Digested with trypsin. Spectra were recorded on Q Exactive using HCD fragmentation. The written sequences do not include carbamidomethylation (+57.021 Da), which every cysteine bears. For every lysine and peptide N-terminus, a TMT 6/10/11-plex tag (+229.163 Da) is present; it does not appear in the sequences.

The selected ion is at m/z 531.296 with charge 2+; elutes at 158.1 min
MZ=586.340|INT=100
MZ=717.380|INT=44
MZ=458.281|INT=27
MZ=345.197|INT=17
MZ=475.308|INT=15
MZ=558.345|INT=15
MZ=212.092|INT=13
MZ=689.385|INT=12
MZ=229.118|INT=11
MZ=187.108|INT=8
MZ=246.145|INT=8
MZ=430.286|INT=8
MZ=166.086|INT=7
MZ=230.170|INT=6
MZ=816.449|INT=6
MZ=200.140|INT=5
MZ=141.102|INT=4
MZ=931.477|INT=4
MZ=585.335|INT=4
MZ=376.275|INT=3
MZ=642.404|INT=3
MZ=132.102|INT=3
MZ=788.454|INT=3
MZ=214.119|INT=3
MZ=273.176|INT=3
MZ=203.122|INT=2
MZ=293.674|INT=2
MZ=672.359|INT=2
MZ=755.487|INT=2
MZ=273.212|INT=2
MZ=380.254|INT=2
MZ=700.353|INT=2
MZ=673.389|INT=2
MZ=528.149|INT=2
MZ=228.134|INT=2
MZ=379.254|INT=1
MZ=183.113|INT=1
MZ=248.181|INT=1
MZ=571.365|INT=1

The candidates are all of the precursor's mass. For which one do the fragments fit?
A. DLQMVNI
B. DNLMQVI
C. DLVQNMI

A fits best.

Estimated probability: 99%
Peaks accounted for: 132.102 (y1); 246.145 (y2); 345.197 (b1); 458.281 (b2); 586.340 (b3); 717.380 (b4); 816.449 (b5); 228.134 (y2-18); 229.118 (y2-17); 700.353 (b4-17); 430.286 (a2); 558.345 (a3); 689.385 (a4); 788.454 (a5); 214.119 (int. VN); 230.170 (whole tag)